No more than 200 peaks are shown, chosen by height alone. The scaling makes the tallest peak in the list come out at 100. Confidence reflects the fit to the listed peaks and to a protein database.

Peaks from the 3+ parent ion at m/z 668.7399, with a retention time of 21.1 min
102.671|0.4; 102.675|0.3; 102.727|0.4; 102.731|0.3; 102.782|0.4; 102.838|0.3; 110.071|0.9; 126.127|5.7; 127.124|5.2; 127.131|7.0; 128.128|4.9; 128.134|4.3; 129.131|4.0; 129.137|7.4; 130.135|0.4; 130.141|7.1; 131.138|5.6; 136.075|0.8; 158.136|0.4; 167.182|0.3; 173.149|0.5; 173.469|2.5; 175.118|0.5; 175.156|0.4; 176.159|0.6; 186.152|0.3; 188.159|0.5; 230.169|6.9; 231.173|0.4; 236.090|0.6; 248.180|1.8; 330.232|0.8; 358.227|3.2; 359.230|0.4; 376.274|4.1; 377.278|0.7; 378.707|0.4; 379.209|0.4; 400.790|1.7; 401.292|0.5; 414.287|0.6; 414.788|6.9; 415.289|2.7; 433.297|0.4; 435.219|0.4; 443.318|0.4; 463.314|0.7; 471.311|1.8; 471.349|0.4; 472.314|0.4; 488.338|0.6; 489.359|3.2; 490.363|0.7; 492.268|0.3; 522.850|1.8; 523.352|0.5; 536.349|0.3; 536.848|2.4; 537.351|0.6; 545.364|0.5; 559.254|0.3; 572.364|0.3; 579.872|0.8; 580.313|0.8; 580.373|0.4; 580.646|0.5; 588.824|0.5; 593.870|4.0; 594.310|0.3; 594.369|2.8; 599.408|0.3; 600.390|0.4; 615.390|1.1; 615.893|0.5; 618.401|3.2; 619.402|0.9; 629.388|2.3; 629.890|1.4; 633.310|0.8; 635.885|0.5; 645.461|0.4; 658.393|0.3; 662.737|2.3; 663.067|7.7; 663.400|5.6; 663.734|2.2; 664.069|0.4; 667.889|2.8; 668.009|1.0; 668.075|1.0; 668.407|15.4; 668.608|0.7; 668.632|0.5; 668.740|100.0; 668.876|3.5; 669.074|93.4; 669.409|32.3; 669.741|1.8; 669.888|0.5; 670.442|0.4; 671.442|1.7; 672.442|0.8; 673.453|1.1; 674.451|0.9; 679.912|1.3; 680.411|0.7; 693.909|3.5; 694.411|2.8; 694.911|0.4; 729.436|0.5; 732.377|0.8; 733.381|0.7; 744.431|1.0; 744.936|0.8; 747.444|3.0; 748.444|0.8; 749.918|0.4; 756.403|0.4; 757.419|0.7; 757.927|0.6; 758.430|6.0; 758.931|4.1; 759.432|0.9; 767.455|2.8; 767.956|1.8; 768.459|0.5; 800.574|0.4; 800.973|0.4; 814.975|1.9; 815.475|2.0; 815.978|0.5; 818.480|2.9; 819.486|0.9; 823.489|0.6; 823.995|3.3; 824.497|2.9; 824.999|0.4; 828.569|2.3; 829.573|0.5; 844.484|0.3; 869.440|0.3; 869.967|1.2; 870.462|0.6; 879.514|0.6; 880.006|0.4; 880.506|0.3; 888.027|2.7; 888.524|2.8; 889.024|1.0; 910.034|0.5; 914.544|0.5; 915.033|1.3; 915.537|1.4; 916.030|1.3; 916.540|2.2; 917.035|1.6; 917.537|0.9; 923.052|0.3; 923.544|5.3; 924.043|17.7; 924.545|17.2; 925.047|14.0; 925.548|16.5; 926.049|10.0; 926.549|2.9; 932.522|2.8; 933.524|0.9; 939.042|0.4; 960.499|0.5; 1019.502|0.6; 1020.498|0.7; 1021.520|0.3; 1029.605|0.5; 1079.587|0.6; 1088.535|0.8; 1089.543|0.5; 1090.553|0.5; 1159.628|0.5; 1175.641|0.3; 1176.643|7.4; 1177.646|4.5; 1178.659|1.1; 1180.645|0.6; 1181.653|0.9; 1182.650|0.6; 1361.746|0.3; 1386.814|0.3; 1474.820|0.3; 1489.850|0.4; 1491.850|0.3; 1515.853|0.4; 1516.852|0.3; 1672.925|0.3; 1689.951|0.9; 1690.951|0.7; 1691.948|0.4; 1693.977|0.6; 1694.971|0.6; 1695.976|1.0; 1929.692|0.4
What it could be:
1. [TMT6plex]-QLK[TMT6plex]PFNAEEIK[TMT6plex] [99%]
Theoretical neutral mass: 2003.2024 Da
Share of listed intensity explained: 69%
Bond coverage: 10 of 10
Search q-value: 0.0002
Source protein: 2-oxoglutarate reductase (CTHT_0028080, G0S7G7)
Measured neutral mass: 2003.198 Da
Residues whose order the peaks leave open: none
Annotation: y1 = 376.27; y2 = 489.36; y3 = 618.40; y4 = 747.44; y5 = 818.48; y6 = 932.52; y7 = 1079.59; y8 = 1176.64; y8^2+ = 588.82; y9^2+ = 767.46; y10^2+ = 824.00; b1 = 358.23; b2 = 471.31; b3 = 828.57; b3^2+ = 414.79; b4^2+ = 463.31; b5^2+ = 536.85; b6^2+ = 593.87; b7^2+ = 629.39; b8 = 1386.81; b8^2+ = 693.91; b9 = 1515.85; b9^2+ = 758.43; b10^2+ = 814.98; y2-H2O = 471.35; y3-H2O = 600.39; y4-H2O = 729.44; y8-NH3^2+ = 580.31; b9-NH3^2+ = 749.92; a1 = 330.23; a2 = 443.32; a3 = 800.57; parent-H2O^3+ = 662.74; parent-NH3^3+ = 663.07; parent^3+ = 668.74; int PFNAE = 559.25; whole tag = 230.17; reporter = 126.13; reporter = 127.12; reporter = 127.13; reporter = 128.13; reporter = 128.13; reporter = 129.13; reporter = 129.14; reporter = 130.14; reporter = 130.14; reporter = 131.14; whole tag iso1 = 231.17; b1 iso1 = 359.23; y1 iso1 = 377.28; b3^2+ iso1 = 415.29; b2 iso1 = 472.31; y2 iso1 = 490.36; b5^2+ iso1 = 537.35; b6^2+ iso1 = 594.37; y3 iso1 = 619.40; b7^2+ iso1 = 629.89; parent-NH3^3+ iso1 = 663.40; parent-NH3^3+ iso2 = 663.73; parent-NH3^3+ iso3 = 664.07; parent^3+ iso1 = 669.07; parent^3+ iso2 = 669.41; parent^3+ iso3 = 669.74; b8^2+ iso1 = 694.41; b8^2+ iso2 = 694.91; y4 iso1 = 748.44; b9^2+ iso1 = 758.93; b9^2+ iso2 = 759.43; y9^2+ iso1 = 767.96; y9^2+ iso2 = 768.46; b10^2+ iso1 = 815.48; b10^2+ iso2 = 815.98; y5 iso1 = 819.49; y10^2+ iso1 = 824.50; y10^2+ iso2 = 825.00; b3 iso1 = 829.57; y6 iso1 = 933.52; y8 iso1 = 1177.65; y8 iso2 = 1178.66; b9 iso1 = 1516.85

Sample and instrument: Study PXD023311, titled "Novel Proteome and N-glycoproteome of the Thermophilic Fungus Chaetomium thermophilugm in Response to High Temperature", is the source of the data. Sample from Thermochaetoides thermophila. The sample: strain: CGMCC 3.17990; material: mycelium; medium: CCM medium; time: 3 days growth; temperature: 30, 50 and 55 °C mixed in one TMT set; fraction: 10. Enzyme: trypsin. Instrument: Q Exactive Plus, HCD.